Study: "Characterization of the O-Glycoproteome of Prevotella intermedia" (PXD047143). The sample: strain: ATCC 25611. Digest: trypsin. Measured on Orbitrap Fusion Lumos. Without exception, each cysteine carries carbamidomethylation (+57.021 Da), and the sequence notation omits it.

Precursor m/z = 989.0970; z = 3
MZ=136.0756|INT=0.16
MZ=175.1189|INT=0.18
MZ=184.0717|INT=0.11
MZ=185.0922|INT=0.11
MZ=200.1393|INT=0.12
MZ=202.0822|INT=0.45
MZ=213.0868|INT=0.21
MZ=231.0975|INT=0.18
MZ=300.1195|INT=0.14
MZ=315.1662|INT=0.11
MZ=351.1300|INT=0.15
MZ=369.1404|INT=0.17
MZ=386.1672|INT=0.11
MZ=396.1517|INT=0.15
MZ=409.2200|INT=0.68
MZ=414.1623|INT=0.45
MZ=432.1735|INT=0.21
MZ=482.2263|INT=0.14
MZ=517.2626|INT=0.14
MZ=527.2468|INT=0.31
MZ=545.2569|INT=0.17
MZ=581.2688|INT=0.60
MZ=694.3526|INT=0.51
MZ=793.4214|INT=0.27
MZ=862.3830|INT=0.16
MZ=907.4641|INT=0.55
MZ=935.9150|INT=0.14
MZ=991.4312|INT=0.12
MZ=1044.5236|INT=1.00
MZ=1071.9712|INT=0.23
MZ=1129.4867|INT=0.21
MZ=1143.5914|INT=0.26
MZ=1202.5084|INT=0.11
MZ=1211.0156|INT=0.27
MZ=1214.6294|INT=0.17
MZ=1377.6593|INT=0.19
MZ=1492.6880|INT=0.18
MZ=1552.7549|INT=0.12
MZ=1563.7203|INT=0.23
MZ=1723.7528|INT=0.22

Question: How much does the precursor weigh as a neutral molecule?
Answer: 2964.269 Da, where the mass equals 3 times (m/z − 1.00728).

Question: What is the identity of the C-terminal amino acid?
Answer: Arginine, i.e. R.

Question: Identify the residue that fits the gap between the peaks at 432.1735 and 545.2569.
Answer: The gap is 113.0834, which matches leucine or isoleucine (L/I), residue mass 113.0841.

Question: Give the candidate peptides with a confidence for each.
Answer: ETSNIYDGSQFCADM[+31.9898]AVHNVIGDSFR
Assignment confidence: 0.90
Alternatives: none found

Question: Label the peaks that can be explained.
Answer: [(175.1189, "y(1)"), (409.2200, "y(3)"), (581.2688, "y(5)"), (694.3526, "y(6)"), (793.4214, "y(7)"), (907.4641, "y(8)"), (1044.5236, "y(9)"), (1143.5914, "y(10)"), (1214.6294, "y(11)"), (1377.6593, "y(12)"), (1492.6880, "y(13)"), (1563.7203, "y(14)"), (1723.7528, "y(15)"), (862.3830, "y(15)++"), (935.9150, "y(16)++"), (1071.9712, "y(19)++"), (1129.4867, "y(20)++"), (1211.0156, "y(21)++"), (231.0975, "b(2)"), (432.1735, "b(4)"), (545.2569, "b(5)"), (991.4312, "y(17)-NH3++"), (1202.5084, "y(21)-NH3++"), (213.0868, "b(2)-H2O"), (300.1195, "b(3)-H2O"), (414.1623, "b(4)-H2O"), (527.2468, "b(5)-H2O"), (517.2626, "a(5)"), (184.0717, "int(SN-H2O)"), (202.0822, "int(SN)"), (315.1662, "int(SNI)"), (136.0756, "imm. Y")]